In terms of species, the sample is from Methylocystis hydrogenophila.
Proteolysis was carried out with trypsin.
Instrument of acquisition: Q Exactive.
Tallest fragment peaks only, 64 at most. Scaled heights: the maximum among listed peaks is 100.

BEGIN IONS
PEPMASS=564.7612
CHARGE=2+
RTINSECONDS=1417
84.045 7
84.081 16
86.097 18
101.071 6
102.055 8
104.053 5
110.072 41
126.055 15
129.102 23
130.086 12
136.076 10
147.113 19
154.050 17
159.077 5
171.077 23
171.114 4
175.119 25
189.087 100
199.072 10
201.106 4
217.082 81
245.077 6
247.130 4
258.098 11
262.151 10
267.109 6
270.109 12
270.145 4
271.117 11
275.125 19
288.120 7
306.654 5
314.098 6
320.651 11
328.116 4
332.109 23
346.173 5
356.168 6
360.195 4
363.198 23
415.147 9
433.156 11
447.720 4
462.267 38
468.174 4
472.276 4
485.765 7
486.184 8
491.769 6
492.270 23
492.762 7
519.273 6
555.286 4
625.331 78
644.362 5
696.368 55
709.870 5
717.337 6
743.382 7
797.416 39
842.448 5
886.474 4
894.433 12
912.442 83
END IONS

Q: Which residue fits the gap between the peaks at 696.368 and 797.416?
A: Subtraction gives 101.048, which matches the residue mass of threonine (T) (101.048).

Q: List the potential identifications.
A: SEDTAYVTSR 99%

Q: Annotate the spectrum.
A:
mz,ion
175.119,y1
262.151,y2
363.198,y3
462.267,y4
625.331,y5
696.368,y6
797.416,y7
912.442,y8
217.082,b2
332.109,b3
433.156,b4
346.173,y3-NH3
894.433,y8-H2O
447.720,y8-H2O^2+
199.072,b2-H2O
314.098,b3-H2O
415.147,b4-H2O
486.184,b5-H2O
189.087,a2
245.077,int. ED
270.109,int. DTA-H2O
288.120,int. DTA
84.045,imm. E-H2O
102.055,imm. E
136.076,imm. Y

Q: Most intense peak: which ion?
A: Assignment for m/z 189.087: a2, i.e. the first 2 residues (SE), charge 1+, minus CO.

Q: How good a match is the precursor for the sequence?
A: Taking 564.7620 as the calculated m/z, the error equals -1.4 ppm.

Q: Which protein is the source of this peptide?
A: Alpha/beta hydrolase (F7D13_09020, A0ABX6EL54, Methylocystis rosea), residues 127 to 136 (not unique: other genes encoding it, 1).